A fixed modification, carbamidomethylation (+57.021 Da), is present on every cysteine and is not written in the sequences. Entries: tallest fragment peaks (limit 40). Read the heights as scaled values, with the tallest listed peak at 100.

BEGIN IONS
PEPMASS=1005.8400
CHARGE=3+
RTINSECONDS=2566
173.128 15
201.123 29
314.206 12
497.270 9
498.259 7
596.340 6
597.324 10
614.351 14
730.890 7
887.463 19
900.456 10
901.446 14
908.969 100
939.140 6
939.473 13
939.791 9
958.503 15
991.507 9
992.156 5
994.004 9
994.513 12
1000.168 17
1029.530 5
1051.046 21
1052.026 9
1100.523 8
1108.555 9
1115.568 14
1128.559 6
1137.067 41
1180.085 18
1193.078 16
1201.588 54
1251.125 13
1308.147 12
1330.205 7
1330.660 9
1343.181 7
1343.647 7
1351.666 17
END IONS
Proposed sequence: SLLSNVEGDNAVPMQHNNRPTQPLK[+43.0058]GR
Assignment confidence: 40%
Neutral mass: 3014.498 Da
Identified fragments: y15^2 (908.969), y21^2 (1201.588), y20^2 (1137.067), b2 (201.123), y18^2 (1051.046), y24^2 (1351.666), prec-17^3 (1000.168), b22-18^2 (1193.078), y16^2 (958.503), a2 (173.128), b6 (614.351), y24^3 (901.446), y22^2 (1251.125), y25^3 isotope (939.473), y23^2 (1308.147), b3 (314.206), b6-17 (597.324), y15-17^2 (900.456), y19^2 (1108.555), b5-18 (497.270), b11 (1100.523), b5-17 (498.259), y12^2 (730.890), y20-17^2 (1128.559), b6-18 (596.340), y25^3 (939.140)

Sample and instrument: The specimen is from Homo sapiens. Sample conditions: material: colon biopsy tissue; clinical group: severe ulcerative colitis; treatment: none (no infliximab history). Protease for the digest: trypsin. Data were collected with HCD fragmentation on Orbitrap Exploris 480.